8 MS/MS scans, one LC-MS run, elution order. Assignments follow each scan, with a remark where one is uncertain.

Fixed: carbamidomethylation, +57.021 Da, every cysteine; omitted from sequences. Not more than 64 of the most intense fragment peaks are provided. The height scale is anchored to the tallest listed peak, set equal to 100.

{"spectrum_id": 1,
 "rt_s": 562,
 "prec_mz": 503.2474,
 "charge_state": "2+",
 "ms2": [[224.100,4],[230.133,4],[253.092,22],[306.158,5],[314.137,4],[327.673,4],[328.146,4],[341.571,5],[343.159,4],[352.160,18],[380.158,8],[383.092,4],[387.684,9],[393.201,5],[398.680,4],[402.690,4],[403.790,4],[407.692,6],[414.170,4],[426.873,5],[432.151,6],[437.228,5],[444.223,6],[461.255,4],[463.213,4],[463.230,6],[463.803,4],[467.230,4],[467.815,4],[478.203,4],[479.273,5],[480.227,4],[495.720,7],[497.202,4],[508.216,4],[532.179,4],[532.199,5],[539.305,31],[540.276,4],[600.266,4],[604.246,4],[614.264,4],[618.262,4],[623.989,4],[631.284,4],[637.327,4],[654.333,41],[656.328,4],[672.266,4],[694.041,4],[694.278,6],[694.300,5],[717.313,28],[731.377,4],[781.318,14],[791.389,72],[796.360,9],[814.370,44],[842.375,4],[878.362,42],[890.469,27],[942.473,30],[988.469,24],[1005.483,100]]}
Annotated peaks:
- 539.305: y4
- 654.333: y5
- 327.673: y5^2
- 791.389: y6
- 890.469: y7
- 352.160: b3
- 604.246: b5
- 387.684: y6-17^2
- 437.228: y7-17^2
- 343.159: b6-18^2
- 1005.483: p
Assignment: DVHDHVQR
Estimated confidence: secure, 99%
Modified residues: none | Calculated monoisotopic mass: 1004.4788 Da | Mass error: +1.4 ppm | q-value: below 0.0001
Probable co-eluting peptide: KPSGEDM[Oxidation]AR [z=2] - y4 508.216, y6 694.278, y7 781.318, y8 878.362

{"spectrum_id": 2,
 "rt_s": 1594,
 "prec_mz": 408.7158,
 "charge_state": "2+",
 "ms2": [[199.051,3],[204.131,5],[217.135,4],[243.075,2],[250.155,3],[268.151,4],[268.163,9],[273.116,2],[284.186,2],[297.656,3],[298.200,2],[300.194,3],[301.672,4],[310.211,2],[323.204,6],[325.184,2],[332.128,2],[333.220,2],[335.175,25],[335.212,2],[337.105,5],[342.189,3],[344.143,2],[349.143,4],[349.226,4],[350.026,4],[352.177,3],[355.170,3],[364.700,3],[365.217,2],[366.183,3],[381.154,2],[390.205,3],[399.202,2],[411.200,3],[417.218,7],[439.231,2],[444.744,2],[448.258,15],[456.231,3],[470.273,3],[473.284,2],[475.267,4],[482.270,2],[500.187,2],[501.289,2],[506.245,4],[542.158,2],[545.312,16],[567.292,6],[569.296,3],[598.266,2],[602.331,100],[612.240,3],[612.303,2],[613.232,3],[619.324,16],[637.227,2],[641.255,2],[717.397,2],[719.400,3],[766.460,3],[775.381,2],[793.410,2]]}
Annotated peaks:
- 204.131: y2
- 335.175: y3
- 448.258: y4
- 545.312: y5
- 602.331: y6
- 301.672: y6^2
- 482.270: b5
Assignment: DVGPLMGK
Estimated confidence: secure, 98%
Modified residues: none | Calculated monoisotopic mass: 815.4211 Da | Mass error: -5.0 ppm | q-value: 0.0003

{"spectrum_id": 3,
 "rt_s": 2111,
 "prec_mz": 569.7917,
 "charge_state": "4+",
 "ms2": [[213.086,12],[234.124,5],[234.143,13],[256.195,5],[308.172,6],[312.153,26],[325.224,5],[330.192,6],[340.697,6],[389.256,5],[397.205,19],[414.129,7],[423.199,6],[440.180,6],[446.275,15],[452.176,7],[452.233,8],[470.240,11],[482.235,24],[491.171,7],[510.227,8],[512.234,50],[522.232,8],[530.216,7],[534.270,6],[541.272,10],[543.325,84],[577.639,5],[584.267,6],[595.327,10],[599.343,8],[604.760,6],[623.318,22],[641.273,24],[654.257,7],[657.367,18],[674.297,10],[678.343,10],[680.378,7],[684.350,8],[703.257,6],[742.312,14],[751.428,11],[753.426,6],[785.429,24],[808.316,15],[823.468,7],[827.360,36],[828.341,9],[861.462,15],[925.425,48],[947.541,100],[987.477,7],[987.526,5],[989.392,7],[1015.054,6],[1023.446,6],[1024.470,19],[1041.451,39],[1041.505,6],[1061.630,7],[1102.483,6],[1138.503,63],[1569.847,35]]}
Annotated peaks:
- 389.256: y3
- 446.275: y4
- 543.325: y5
- 680.378: y6
- 340.697: y6^2
- 751.428: y7
- 947.541: y9
- 599.343: y11^2
- 1569.847: y15
- 785.429: y15^2
- 308.172: GLH internal
- 423.199: DGLH internal
Assignment: NISDNYSDGLHIPVAHPGLTR
Estimated confidence: probable, 90%
Modified residues: none | Calculated monoisotopic mass: 2275.1345 Da | Mass error: +1.4 ppm | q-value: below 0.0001

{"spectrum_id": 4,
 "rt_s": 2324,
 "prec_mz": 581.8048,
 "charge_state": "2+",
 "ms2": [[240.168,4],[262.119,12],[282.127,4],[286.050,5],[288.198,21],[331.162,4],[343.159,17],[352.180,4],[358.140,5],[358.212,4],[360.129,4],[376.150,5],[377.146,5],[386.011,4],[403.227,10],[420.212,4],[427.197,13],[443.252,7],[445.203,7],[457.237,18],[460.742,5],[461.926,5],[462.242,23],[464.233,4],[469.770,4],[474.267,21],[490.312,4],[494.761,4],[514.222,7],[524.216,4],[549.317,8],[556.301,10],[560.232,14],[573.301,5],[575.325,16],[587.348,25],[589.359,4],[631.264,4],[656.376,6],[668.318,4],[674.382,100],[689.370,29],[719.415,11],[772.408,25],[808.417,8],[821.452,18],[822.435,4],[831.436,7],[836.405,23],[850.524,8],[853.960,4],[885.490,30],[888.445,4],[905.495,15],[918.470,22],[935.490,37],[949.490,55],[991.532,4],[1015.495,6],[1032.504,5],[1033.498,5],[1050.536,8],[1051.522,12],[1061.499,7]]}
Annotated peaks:
- 462.242: y3
- 575.325: y4
- 689.370: y5
- 836.405: y6
- 949.490: y7
- 772.408: y6-64
- 885.490: y7-64
Assignment: NVLM[Oxidation]NLWTR
Estimated confidence: secure, 99%
Modified residues: oxidation on M4 | Calculated monoisotopic mass: 1161.5965 Da | Mass error: -1.2 ppm | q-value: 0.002

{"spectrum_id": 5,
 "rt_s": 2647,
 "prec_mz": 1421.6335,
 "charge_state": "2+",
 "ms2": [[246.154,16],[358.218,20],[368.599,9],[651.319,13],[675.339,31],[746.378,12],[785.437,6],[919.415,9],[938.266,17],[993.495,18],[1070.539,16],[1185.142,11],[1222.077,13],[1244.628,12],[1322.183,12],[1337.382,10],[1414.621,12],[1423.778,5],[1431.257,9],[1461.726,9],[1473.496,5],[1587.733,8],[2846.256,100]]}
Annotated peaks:
- 246.154: y2
- 675.339: y6
- 919.415: y8
- 1461.726: b13
- 1244.628: b11-17
Assignment: DLKDALEYAELAEMESDEDSLNDAR
Estimated confidence: uncertain, 60%
Lower-ranked matches: something else - uncertain, 40%

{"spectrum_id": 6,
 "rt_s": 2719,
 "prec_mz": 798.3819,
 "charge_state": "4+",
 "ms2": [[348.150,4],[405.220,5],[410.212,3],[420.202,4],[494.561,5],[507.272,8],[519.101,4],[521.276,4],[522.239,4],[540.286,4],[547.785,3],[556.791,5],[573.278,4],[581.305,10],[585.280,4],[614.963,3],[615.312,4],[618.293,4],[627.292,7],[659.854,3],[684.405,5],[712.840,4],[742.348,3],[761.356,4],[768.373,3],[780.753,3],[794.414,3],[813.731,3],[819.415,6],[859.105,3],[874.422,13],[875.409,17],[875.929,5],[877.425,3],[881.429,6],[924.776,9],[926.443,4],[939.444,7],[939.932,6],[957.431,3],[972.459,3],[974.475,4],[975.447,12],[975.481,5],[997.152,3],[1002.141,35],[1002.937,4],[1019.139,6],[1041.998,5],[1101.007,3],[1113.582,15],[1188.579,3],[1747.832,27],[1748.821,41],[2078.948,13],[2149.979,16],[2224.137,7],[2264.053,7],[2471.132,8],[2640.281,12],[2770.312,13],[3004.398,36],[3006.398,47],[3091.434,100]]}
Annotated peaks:
- 581.305: y5
- 819.415: y7
- 410.212: y7^2
- 768.373: y13^2
- 1747.832: y15
- 874.422: y15^2
- 2078.948: y18
- 2149.979: y19
- 2471.132: y22
- 2770.312: y25
- 3004.398: y27
- 1002.141: y27^3
- 3091.434: y28
- 521.276: b10^2
- 556.791: b11^2
- 420.202: b8-18^2
- 547.785: b11-18^2
- 875.929: b17-18^2
- 1748.821: y15 M+1
Assignment: VSSFEAVHAIAMAEPDIWCTVGTHPHEAK
Estimated confidence: probable, 90%
Modified residues: only the fixed ones | Calculated monoisotopic mass: 3189.5012 Da | Mass error: -0.8 ppm | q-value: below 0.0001

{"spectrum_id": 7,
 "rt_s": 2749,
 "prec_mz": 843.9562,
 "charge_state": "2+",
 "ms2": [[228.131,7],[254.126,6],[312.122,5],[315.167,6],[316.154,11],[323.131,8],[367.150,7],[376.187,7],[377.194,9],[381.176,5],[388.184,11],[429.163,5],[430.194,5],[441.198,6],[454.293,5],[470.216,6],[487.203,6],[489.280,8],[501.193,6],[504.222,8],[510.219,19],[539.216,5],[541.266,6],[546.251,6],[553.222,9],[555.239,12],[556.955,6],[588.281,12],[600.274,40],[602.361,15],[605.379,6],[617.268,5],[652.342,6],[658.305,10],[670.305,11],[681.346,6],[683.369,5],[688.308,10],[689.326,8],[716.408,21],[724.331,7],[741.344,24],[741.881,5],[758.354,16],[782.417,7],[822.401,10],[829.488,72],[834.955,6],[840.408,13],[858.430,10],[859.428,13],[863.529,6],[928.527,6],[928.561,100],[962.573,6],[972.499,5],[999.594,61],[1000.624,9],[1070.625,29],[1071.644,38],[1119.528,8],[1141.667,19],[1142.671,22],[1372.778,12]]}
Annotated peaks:
- 376.187: y4
- 489.280: y5
- 602.361: y6
- 716.408: y7
- 829.488: y8
- 928.561: y9
- 999.594: y10
- 1070.625: y11
- 1141.667: y12
- 316.154: b3
- 546.251: b5
- 617.268: b6
- 688.308: b7
- 858.430: b9
- 670.305: b7-18
- 741.344: b8-18
- 840.408: b9-18
- 834.955: p-18^2
- 315.167: TAAA internal
- 1142.671: y12 M+1
Assignment: SVEETAAAVINLLSGGR
Estimated confidence: secure, 99%
Modified residues: none | Calculated monoisotopic mass: 1685.8948 Da | Mass error: +1.8 ppm | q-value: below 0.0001

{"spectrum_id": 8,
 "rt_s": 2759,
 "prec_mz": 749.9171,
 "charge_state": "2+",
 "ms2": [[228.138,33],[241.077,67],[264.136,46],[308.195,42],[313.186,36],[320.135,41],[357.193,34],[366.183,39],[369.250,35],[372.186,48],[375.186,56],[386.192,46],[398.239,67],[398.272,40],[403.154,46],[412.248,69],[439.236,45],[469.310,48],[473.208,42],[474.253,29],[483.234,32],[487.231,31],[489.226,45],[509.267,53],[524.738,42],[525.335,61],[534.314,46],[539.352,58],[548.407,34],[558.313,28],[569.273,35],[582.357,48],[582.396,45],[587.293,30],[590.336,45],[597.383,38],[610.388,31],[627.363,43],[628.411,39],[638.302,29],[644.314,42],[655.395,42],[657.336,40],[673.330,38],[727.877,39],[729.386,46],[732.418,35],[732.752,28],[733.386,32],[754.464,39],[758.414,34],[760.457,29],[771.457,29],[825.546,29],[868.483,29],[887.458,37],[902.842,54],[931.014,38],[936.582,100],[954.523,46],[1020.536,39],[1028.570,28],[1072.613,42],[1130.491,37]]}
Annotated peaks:
- 375.186: y4
- 474.253: y5
- 771.457: y8
- 657.336: b7
- 569.273: b6-17
Assignment: GMQVGLAALLAVAGVE
Estimated confidence: probable, 90%
Modified residues: none | Calculated monoisotopic mass: 1497.8225 Da | Mass error: -1.9 ppm | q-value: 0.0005

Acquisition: Species sampled: Caulobacter vibrioides NA1000. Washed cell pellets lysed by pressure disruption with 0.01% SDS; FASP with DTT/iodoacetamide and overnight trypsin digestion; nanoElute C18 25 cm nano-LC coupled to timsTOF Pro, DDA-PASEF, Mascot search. Recorded for this sample: strain: NA1000; material: whole cells. The protein sample was treated with trypsin for digestion. Run on timsTOF Pro.